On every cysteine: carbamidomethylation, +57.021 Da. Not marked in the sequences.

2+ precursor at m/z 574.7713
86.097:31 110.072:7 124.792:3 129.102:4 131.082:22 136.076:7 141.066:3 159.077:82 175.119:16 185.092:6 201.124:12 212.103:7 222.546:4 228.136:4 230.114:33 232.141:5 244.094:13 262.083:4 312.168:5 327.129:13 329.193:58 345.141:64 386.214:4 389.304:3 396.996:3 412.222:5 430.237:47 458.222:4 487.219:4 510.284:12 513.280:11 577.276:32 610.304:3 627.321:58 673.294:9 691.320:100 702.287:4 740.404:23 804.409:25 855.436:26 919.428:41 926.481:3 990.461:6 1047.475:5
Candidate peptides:
  TGADINM(+15.99)TPGR [0.99]
Mods: oxidation on M7
Formula: C45H77N15O18S
Calculated monoisotopic mass: 1147.5292 Da
Precursor mass error: -1.0 ppm
Intensity explained: 90%
Source protein: Acetyl-coenzyme A synthetase (SMACR_04207, A0A8S8ZCQ0)
Position in protein: 239-249
Protein's organism: Sordaria macrospora
Residues the ladder does not order: none
Peak labels:
- y6, 691.320
- b2, 159.077
- b4, 345.141
- y3, 329.193
- y6-CH4SO, 627.321
- y4, 430.237
- y8, 919.428
- b3, 230.114
- y5, 577.276
- imm. L/I, 86.097
- y8-CH4SO, 855.436
- y7, 804.409
- y7-CH4SO, 740.404
- a2, 131.082
- y1, 175.119
- int(GAD), 244.094
- b4-H2O, 327.129
- y5-CH4SO, 513.280
- b3-H2O, 212.103
- y9, 990.461
- y2, 232.141
- y3-NH3, 312.168
- y4-H2O, 412.222
- y10, 1047.475
- b5, 458.222
- b7-NH3, 702.287
- int(IN), 228.136
- y9-NH3²⁺, 487.219
- b2-H2O, 141.066

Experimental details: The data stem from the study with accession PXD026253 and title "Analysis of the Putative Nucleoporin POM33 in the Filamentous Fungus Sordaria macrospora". Sampled organism(s): Sordaria macrospora. The sample: material: mycelium; medium: biomalt maize medium (BMM), liquid; time: 3 days growth; extract: anti-TagRFP-T pulldown, in-gel tryptic digest. Protease: trypsin. MS/MS acquired on Q Exactive HF. Processing: isotope clusters collapsed and converted to charge 1; other peaks left as measured.